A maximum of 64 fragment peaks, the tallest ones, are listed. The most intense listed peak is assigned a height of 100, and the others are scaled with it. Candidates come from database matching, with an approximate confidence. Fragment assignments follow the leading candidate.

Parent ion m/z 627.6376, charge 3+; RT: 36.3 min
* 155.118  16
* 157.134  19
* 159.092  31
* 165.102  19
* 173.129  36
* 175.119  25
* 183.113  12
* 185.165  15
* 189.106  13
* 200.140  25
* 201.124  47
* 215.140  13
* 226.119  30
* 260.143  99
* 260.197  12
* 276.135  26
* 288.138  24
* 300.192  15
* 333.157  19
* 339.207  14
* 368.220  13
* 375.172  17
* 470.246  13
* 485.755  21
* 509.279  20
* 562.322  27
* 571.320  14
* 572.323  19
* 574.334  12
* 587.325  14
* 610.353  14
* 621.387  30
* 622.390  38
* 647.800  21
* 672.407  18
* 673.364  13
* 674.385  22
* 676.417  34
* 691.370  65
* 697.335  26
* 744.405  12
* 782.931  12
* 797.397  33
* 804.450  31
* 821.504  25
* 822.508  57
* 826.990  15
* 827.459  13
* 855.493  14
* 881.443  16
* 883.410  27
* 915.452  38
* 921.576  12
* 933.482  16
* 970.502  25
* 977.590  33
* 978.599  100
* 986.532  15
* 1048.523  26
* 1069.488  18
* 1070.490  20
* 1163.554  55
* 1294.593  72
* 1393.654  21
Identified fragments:
a2 260.143
b2 288.138
int SLV 300.192
b3 375.172
b4-H2O 470.246
y5 562.322
b5 587.325
y11++ 647.800
y6-H2O 673.364
y6 691.370
y12++ 697.335
y14++ 797.397
y7 804.450
y8 933.482
y9 1048.523
y10 1163.554
y11 1294.593
y12 1393.654
Top candidate: C[+71.0371]LSLVMDDEIESEAKK
Chance of being right: 0.75
Other candidates: n/a
Neutral mass: 1879.891 Da

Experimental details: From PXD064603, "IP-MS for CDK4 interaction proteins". The sample analysed here came from Homo sapiens. Experimental condition: strain: HEK-293T; material: cells; genotype: Flag-CDK4 overexpression; treatment: anti-Flag immunoprecipitation; time: 48 h after transfection; extract: Flag M2-agarose pull-down, SDS-PAGE. The digesting enzyme was trypsin. Acquired on Orbitrap Fusion Lumos with HCD.